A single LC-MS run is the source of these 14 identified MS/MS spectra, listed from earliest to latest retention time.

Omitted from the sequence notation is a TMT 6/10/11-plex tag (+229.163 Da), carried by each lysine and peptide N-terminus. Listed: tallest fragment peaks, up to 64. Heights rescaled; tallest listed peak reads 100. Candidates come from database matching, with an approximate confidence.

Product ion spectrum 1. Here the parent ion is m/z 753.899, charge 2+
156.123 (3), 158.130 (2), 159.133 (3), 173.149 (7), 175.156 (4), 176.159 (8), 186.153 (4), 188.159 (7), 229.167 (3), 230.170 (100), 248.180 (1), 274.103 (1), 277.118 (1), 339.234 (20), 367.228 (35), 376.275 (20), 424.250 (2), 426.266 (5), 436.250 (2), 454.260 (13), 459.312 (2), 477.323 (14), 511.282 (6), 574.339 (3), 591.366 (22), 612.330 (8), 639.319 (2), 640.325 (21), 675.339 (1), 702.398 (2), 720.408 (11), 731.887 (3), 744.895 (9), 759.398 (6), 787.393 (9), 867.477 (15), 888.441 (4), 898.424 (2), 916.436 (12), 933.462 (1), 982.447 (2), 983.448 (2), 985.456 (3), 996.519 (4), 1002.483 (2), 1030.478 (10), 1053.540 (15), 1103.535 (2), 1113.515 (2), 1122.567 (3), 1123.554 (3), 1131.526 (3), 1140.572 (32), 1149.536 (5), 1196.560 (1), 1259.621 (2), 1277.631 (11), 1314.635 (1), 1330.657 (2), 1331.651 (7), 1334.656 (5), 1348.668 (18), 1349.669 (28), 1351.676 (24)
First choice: HSGEFENTK
Confidence: 0.99
Mods: only the fixed ones
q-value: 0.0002
Protein match: Short stop, isoform H (shot, A1Z9J3)
Location: 6167-6175
Identified fragments:
cleaved tag 230.170
b1 367.228
y8 1140.572
y3 591.366
b4 640.325
a1 339.234
y1 376.275
y5 867.477
y7 1053.540
y2 477.323
b2 454.260
b6 916.436
y4 720.408
b7 1030.478
b5 787.393
parent-H2O 2+ 744.895
a4 612.330
b3 511.282
a5 759.398
a2 426.266
a6 888.441
y6 996.519
b8 1131.526
y8-H2O 1122.567
y3-NH3 574.339
y8-NH3 1123.554
b8-H2O 1113.515
y4-H2O 702.398
a8 1103.535
y2-H2O 459.312
b2-H2O 436.250
b6-H2O 898.424
a7 1002.483
internal-SGE 274.103
internal-EF 277.118

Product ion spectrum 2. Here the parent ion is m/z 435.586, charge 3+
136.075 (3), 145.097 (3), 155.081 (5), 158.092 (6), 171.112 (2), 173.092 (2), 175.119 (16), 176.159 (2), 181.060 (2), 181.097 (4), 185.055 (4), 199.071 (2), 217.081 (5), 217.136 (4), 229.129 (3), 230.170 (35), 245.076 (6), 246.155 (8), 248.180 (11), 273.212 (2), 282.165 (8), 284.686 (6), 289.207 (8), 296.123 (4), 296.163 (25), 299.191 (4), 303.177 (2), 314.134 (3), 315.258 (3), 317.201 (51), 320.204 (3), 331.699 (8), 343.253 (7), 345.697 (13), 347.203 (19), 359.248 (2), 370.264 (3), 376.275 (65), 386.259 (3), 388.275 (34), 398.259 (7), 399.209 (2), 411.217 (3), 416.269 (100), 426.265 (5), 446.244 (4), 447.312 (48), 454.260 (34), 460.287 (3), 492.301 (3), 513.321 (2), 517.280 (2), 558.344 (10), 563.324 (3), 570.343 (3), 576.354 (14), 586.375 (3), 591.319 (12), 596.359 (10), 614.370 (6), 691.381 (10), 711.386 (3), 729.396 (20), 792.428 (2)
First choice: SVPTDEAK
Confidence: 0.99
Mods: only the fixed ones
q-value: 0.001
Identified fragments:
b2 416.269
y1 376.275
b1 317.201
y2 447.312
cleaved tag 230.170
a2 388.275
b5 729.396
y3 576.354
y4 691.381
b4-H2O 596.359
y3-H2O 558.344
a1 289.207
b2-H2O 398.259
b4 614.370
internal-DE 245.076
internal-TD 217.081
internal-PTD-H2O 296.123
a4 586.375
internal-PTD 314.134
b5-H2O 711.386
y1-NH3 359.248
y5 792.428
b3 513.321
internal-TD-H2O 199.071

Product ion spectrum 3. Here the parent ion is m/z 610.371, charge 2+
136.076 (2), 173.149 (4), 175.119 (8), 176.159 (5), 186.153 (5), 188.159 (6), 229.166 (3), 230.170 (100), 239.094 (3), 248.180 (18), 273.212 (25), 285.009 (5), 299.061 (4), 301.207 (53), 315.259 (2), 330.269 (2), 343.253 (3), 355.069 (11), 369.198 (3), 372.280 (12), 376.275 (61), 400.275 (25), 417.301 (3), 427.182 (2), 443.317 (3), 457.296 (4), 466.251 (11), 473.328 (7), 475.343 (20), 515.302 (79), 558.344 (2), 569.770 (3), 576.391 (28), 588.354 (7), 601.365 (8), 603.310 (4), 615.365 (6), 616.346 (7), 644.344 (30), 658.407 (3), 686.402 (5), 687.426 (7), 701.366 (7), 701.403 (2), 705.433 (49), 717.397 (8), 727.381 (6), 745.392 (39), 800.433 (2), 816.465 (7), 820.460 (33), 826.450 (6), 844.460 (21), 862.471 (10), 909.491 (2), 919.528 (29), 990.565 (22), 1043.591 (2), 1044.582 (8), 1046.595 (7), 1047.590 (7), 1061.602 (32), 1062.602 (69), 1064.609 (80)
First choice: AVDETVK
Confidence: 0.90
Mods: only the fixed ones
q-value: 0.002
Protein match: Protein unc-13 homolog 4B (stac, Q9VBY8)
Location: 697-703
Identified fragments:
cleaved tag 230.170
b3 515.302
y1 376.275
b1 301.207
y4 705.433
b5 745.392
y5 820.460
b4 644.344
y6 919.528
y3 576.391
a1 273.212
b2 400.275
b6 844.460
y2 475.343
a2 372.280
parent-H2O 2+ 601.365
a5 717.397
a4 616.346
a6 816.465
y4-H2O 687.426
b5-H2O 727.381
b6-H2O 826.450

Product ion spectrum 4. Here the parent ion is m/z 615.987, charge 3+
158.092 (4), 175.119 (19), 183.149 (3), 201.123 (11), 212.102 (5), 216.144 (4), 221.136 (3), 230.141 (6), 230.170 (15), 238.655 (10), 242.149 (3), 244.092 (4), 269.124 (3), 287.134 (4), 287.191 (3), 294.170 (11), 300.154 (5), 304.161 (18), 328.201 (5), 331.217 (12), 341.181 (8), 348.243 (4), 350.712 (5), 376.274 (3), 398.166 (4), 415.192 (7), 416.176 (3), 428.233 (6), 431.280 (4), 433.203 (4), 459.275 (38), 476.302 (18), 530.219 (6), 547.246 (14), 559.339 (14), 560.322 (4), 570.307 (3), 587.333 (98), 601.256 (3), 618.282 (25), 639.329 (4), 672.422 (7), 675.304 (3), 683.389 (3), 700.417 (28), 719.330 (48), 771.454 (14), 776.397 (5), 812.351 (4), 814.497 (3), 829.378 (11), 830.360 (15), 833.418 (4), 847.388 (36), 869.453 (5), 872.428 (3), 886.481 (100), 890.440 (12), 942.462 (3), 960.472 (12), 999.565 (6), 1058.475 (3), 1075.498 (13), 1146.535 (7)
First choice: TQQLADIQTANEER
Confidence: 0.99
Mods: only the fixed ones
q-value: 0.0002
Protein match: Protein lava lamp (lva, Q8MSS1)
Location: 1839-1852
Identified fragments:
b6 886.481
b3 587.333
y6 719.330
b2 459.275
y7 847.388
b4 700.417
y5 618.282
y1 175.119
y2 304.161
y7-NH3 830.360
cleaved tag 230.170
a3 559.339
b5 771.454
y4 547.246
y9 1075.498
b1 331.217
y8 960.472
y7-H2O 829.378
y3-H2O 415.192
a4 672.422
y10 1146.535
y4-NH3 530.219
b7 999.565
internal-LAD 300.154
b6-NH3 869.453
y3 433.203
y1-NH3 158.092
y2-NH3 287.134
a2 431.280
internal-NE 244.092
y3-NH3 416.176
y9-NH3 1058.475
y8-H2O 942.462
internal-QL 242.149
b4-NH3 683.389
b3-NH3 570.307
y5-NH3 601.256

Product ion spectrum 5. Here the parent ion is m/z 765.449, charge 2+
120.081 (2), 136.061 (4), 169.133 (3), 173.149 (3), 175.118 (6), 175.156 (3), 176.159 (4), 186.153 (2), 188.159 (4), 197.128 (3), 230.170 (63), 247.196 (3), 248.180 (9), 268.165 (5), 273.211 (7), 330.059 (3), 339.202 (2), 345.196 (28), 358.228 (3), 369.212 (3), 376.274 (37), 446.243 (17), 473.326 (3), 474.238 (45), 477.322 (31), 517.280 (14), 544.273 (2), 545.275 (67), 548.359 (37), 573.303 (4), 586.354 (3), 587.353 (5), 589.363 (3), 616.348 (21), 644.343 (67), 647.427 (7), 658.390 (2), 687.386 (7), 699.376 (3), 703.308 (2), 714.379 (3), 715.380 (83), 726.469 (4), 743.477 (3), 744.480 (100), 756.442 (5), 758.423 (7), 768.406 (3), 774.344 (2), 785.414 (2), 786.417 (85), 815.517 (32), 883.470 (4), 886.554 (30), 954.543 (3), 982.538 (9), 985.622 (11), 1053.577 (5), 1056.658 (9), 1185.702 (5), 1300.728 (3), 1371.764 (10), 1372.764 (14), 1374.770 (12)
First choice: DEAVAAPVATK
Confidence: 0.99
Mods: only the fixed ones
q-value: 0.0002
Protein match: Failed axon connections (fax, Q95RI5)
Location: 75-85
Identified fragments:
y5 744.480
b6 786.417
b5 715.380
b3 545.275
b4 644.343
cleaved tag 230.170
b2 474.238
y1 376.274
y3 548.359
y6 815.517
y2 477.322
y7 886.554
b1 345.196
a4 616.348
a2 446.243
a3 517.280
y8 985.622
b8 982.538
y9 1056.658
y4 647.427
a5 687.386
a6 758.423
b9 1053.577
y10 1185.702
internal-APV 268.165
parent-H2O 2+ 756.442
b7 883.470
y5-H2O 726.469
internal-PV-CO 169.133
b6-H2O 768.406
internal-PV 197.128
a8 954.543
internal-PVAT 369.212
internal-VAAP 339.202

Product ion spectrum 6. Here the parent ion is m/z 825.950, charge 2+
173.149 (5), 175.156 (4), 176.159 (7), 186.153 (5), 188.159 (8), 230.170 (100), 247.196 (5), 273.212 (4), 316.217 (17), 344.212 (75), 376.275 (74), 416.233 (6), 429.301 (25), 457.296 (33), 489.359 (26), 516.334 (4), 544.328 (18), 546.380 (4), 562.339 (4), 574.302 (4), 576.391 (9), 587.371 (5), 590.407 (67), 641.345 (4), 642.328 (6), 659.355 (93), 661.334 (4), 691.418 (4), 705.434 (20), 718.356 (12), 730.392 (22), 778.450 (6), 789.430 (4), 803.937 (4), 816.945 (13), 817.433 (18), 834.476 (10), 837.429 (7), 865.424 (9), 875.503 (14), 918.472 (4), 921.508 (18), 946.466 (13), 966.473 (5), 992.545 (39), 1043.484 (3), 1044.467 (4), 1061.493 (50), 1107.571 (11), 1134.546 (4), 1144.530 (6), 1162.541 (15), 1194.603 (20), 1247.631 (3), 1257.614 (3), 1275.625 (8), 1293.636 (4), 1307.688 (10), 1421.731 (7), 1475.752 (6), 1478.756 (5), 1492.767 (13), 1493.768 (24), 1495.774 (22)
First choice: NLSDASEDTLK
Confidence: 0.99
Mods: only the fixed ones
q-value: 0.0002
Identified fragments:
cleaved tag 230.170
b4 659.355
b1 344.212
y1 376.275
y3 590.407
b8 1061.493
y7 992.545
b2 457.296
y2 489.359
a2 429.301
b5 730.392
y9 1194.603
y4 705.434
b3 544.328
y6 921.508
a1 316.217
b9 1162.541
b7 946.466
parent-H2O 2+ 816.945
y8 1107.571
y5 834.476
y10 1307.688
b10 1275.625
b9-H2O 1144.530
b4-NH3 642.328
a7 918.472
a3 516.334
b8-NH3 1044.467
b4-H2O 641.345
a9 1134.546
b10-H2O 1257.614
a10 1247.631
b8-H2O 1043.484

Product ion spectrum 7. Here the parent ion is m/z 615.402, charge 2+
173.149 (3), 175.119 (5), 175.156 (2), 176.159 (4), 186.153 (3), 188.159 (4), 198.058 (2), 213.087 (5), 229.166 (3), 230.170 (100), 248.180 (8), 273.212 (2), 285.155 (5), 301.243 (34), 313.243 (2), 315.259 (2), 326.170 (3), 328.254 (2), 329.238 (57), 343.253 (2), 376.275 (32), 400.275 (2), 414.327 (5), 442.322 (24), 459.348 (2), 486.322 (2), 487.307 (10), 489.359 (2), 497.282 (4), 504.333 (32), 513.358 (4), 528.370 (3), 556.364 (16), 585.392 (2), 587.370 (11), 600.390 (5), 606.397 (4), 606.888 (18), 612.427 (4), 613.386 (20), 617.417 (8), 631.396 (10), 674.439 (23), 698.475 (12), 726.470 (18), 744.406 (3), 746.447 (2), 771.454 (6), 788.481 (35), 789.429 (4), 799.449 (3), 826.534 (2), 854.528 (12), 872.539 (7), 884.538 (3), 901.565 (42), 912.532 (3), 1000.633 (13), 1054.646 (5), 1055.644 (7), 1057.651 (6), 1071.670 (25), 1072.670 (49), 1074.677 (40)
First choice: VINGIQK
Confidence: 0.99
Mods: only the fixed ones
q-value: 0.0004
Identified fragments:
cleaved tag 230.170
b1 329.238
y6 901.565
y5 788.481
a1 301.243
y2 504.333
y1 376.275
b2 442.322
y4 674.439
b4 613.386
b5 726.470
parent-NH3 2+ 606.888
b3 556.364
b6 854.528
a5 698.475
y2-NH3 487.307
y3 617.417
y5-NH3 771.454
a2 414.327
y3-NH3 600.390
internal-ING 285.155
parent-H2O 2+ 606.397
y6-NH3 884.538
a3 528.370
y2-H2O 486.322
a4 585.392
a6 826.534

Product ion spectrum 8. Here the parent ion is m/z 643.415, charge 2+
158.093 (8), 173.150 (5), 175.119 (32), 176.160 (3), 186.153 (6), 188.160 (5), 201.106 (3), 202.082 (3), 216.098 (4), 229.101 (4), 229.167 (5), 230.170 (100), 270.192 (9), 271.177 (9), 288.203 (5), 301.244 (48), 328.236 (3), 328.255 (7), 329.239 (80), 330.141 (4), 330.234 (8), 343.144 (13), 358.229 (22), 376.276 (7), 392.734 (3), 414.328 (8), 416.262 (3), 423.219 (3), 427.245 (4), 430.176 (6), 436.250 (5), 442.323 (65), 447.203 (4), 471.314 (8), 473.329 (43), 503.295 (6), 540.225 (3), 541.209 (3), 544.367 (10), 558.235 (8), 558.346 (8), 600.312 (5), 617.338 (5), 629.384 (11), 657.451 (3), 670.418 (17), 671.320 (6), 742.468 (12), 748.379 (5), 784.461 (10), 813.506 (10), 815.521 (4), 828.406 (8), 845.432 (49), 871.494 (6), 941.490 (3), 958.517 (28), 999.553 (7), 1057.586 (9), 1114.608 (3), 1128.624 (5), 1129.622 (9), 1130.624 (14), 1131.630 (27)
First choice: QLSALAPK
Confidence: 0.99
Mods: only the fixed ones
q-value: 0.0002
Protein match: Alpha-mannosidase (LManII, Q8IPB7)
Location: 397-404
Identified fragments:
cleaved tag 230.170
y2 473.329
b1 358.229
b5 742.468
b4 629.384
y3 544.367
b6 813.506
b3 558.346
b2 471.314
a1 330.234
y1 376.276
y6 815.521
y4 657.451

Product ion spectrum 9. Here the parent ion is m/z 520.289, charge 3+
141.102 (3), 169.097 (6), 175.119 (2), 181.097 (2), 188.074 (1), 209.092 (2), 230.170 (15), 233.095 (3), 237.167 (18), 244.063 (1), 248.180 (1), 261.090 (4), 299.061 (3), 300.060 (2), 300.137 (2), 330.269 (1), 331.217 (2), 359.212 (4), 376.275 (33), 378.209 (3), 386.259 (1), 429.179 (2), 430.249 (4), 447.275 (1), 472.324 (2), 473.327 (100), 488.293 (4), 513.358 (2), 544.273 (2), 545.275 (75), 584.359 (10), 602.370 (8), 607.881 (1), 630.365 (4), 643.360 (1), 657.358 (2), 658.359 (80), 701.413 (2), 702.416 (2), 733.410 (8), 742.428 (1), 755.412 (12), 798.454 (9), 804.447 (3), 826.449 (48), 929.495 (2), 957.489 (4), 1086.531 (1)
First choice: EADLPAMEPK
Confidence: 0.99
Mods: only the fixed ones
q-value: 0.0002
Protein match: Short stop, isoform H (shot, A1Z9J3)
Location: 7003-7012
Identified fragments:
y2 473.327
b4 658.359
b3 545.275
b6 826.449
y1 376.275
y2 2+ 237.167
cleaved tag 230.170
b5 755.412
y3-H2O 584.359
a6 798.454
y3 602.370
y4 733.410
internal-PA 169.097
b1 359.212
a4 630.365
internal-ME 261.090
b7 957.489
b2 430.249
y5 804.447
internal-PA-CO 141.102
internal-ME-CO 233.095
internal-PAM 300.137
a7 929.495
a1 331.217
internal-PAME 429.179
b8 1086.531

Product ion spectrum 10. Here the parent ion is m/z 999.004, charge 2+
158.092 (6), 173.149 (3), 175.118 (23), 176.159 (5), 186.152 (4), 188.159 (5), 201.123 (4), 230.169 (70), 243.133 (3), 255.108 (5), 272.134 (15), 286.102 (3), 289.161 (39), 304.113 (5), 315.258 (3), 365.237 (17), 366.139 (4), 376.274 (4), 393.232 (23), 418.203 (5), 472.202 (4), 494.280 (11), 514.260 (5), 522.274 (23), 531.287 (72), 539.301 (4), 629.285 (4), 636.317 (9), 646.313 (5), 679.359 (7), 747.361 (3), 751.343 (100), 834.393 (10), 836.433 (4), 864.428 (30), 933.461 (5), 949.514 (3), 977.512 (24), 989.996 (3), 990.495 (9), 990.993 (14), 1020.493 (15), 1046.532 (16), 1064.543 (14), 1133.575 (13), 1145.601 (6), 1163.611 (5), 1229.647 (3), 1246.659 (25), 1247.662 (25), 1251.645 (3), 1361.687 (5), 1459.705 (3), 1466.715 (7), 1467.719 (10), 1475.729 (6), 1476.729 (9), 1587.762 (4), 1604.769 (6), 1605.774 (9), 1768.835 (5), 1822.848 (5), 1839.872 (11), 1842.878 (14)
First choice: YENDILSVSTDLENR
Confidence: 0.99
Mods: only the fixed ones
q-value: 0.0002
Protein match: RE50040p (Dmel\CG5510, Q9VCC2)
Location: 199-213
Identified fragments:
b4 751.343
y4 531.287
cleaved tag 230.169
y2 289.161
b5 864.428
y11 13C 1247.662
y11 1246.659
b6 977.512
b1 393.232
y1 175.118
b2 522.274
a1 365.237
b7-H2O 1046.532
y2-NH3 272.134
y9 1020.493
parent-NH3 2+ 13C 990.993
b7 1064.543
y10 1133.575
a2 494.280
b11 13C 1467.719
y7 834.393
y14 13C 1605.774
y13 13C 1476.729
b3 636.317
parent-NH3 2+ 990.495
b11 1466.715
b8-H2O 1145.601
y13 1475.729
y14 1604.769
y1-NH3 158.092
y8 933.461
y5 646.313
y3 418.203
internal-STD 304.113
b8 1163.611
y12 1361.687
y4-NH3 514.260
internal-ENDI 472.202
y5-NH3 629.285
a5 836.433
internal-LS 201.123
y6 747.361
parent-H2O 2+ 989.996
internal-LE 243.133
a6 949.514
internal-STD-H2O 286.102

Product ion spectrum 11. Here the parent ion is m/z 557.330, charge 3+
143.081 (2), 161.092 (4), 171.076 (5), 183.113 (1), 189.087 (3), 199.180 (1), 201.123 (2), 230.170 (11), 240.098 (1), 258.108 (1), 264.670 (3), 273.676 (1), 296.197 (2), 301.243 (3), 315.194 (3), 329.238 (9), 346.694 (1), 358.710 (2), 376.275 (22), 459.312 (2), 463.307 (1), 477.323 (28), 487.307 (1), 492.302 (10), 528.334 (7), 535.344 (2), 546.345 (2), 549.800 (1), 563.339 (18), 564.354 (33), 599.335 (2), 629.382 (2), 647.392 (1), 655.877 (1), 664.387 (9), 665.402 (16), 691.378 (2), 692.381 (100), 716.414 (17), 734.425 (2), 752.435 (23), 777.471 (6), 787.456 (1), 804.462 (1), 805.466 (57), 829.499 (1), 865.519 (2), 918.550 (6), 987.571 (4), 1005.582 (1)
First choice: VYAELLSTSTK
Confidence: 0.99
Mods: only the fixed ones
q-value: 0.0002
Protein match: Short stop, isoform H (shot, A1Z9J3)
Location: 672-682
Identified fragments:
b4 692.381
b5 805.466
y3 564.354
y2 477.323
y5 752.435
y1 376.275
b3 563.339
y4 665.402
cleaved tag 230.170
b2 492.302
a4 664.387
b1 329.238
a5 777.471
b6 918.550
internal-ST-H2O 171.076
internal-ST-CO 161.092
b7-H2O 987.571
internal-ST 189.087
a1 301.243
y3-H2O 546.345
y5-H2O 734.425
y6 865.519
y2-H2O 459.312
a3 535.344
internal-LS 201.123
y4-H2O 647.392
internal-LS-H2O 183.113
b5-H2O 787.456
y3-H2O 2+ 273.676
b7 1005.582

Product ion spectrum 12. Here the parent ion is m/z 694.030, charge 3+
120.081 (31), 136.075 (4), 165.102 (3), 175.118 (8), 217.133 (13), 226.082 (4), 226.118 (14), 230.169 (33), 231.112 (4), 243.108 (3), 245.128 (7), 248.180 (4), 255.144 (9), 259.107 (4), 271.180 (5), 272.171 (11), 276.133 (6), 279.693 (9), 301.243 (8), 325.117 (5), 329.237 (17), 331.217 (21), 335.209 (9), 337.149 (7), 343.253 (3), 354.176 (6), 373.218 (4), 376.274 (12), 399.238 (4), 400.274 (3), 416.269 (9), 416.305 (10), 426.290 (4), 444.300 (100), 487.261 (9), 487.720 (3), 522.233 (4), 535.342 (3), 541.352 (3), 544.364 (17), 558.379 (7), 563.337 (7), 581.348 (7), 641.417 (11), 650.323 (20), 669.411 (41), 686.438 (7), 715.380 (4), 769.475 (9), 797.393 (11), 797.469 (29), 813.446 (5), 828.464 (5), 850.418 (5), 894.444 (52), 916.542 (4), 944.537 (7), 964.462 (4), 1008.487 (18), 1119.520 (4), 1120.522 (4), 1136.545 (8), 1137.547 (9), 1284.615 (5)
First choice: TLPQQFQNPFYNTPR
Confidence: 0.99
Mods: only the fixed ones
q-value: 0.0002
Identified fragments:
b2 444.300
y7 894.444
b4 669.411
cleaved tag 230.169
imm(F) 120.081
b5 797.469
b1 331.217
y5 650.323
y8 1008.487
internal-PQ 226.118
internal-PF-CO 217.133
y6 797.393
y2 272.171
a4 641.417
a2 416.305
a5 769.475
y4 487.261
y2-NH3 255.144
y9 13C 1137.547
y1 175.118
y9 1136.545
b6 944.537
internal-PF 245.128
internal-PQQ 354.176
internal-QF 276.133
b2-H2O 426.290
y9-NH3 13C 1120.522
y9-NH3 1119.520
imm(Y) 136.075
internal-NPFY 522.233
a6 916.542
y3 373.218
b3 541.352
internal-QN 243.108

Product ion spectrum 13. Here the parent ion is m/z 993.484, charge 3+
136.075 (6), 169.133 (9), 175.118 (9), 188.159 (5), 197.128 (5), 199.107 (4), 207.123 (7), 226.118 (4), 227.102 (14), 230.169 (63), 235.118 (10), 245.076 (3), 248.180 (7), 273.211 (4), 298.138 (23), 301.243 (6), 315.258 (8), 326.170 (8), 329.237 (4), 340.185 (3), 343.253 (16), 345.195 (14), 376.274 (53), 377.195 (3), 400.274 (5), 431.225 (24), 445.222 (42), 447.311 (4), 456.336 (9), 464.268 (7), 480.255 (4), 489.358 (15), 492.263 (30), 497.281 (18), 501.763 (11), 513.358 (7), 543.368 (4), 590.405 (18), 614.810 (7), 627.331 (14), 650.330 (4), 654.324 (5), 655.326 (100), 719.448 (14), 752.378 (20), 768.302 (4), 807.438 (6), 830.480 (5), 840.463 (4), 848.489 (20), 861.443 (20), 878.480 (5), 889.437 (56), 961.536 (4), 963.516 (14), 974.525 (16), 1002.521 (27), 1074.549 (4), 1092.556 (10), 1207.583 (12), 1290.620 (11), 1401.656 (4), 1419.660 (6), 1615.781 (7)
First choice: DFYPHLPEAPVEM(ox)DEDEETIK
Confidence: 0.99
Mods: oxidation on M13
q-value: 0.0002
Protein match: Menage a trois, isoform A (metro, A1Z8G0)
Location: 120-140
Identified fragments:
b3 655.326
cleaved tag 230.169
b5 889.437
y1 376.274
b5 2+ 445.222
b2 492.263
b6 1002.521
internal-PEA 298.138
y5 848.489
b4 752.378
a5 861.443
y3 590.405
a6 974.525
y2 489.358
b1 345.195
y6 963.516
internal-PE 227.102
a3 627.331
y4 719.448
y8 1207.583
y9-CH4SO 1290.620
b6 2+ 501.763
y7 1092.556
internal-PH 235.118
internal-PV-CO 169.133
internal-PVE 326.170
y12-CH4SO 1615.781
b8 2+ 614.810
internal-PH-CO 207.123
a2 464.268
imm(Y) 136.075
y10-CH4SO 1419.660
internal-PV 197.128
y5-H2O 830.480
b9 2+ 650.330
internal-PE-CO 199.107
y7-H2O 1074.549
internal-DE 245.076
internal-LPE 340.185

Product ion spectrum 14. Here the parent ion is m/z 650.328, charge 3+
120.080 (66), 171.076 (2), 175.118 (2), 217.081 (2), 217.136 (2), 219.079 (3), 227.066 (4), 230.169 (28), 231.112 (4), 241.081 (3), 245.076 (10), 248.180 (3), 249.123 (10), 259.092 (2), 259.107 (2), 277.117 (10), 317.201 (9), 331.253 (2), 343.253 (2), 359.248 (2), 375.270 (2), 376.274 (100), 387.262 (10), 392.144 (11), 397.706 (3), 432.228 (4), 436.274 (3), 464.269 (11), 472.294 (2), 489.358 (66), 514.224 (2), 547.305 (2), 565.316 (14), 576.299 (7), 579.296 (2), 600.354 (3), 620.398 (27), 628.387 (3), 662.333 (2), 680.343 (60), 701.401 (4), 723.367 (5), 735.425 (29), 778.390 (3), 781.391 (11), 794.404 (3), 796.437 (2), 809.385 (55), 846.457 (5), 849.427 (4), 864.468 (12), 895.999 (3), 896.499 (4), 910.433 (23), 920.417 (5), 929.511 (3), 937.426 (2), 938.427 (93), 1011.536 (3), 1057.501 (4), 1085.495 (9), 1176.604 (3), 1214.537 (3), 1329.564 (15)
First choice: SFTDEEFEDMIK
Confidence: 0.90
Mods: only the fixed ones
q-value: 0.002
Protein match: Menage a trois, isoform A (metro, A1Z8G0)
Location: 535-546
Identified fragments:
y1 376.274
b6 938.427
y2 489.358
imm(F) 120.080
b4 680.343
b5 809.385
y4 735.425
cleaved tag 230.169
y3 620.398
a6 910.433
b9 1329.564
b3 565.316
y5 864.468
b2 464.269
a5 781.391
internal-FED 392.144
internal-FT 249.123
internal-DE 245.076
internal-EF 277.117
b1 317.201
b7 1085.495
y5-H2O 846.457
b6-H2O 920.417
a7 1057.501
internal-DE-H2O 227.066
internal-FT-H2O 231.112
a2 436.274
internal-EE-H2O 241.081
b8 1214.537
y6 1011.536
b3-H2O 547.305
b4-H2O 662.333
internal-TD 217.081
internal-EE 259.092
internal-EF-H2O 259.107
y1-NH3 359.248

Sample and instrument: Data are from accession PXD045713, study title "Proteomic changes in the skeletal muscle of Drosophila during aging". The biological material was derived from Drosophila melanogaster. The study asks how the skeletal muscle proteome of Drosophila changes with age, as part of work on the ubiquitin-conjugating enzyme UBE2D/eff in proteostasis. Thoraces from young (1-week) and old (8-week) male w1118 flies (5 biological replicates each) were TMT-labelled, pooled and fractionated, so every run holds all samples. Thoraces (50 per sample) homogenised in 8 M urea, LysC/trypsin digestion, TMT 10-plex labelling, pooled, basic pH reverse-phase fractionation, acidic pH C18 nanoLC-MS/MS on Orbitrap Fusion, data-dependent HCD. Cleavage enzyme: trypsin. Spectra were acquired by HCD fragmentation; the instrument was Orbitrap Fusion.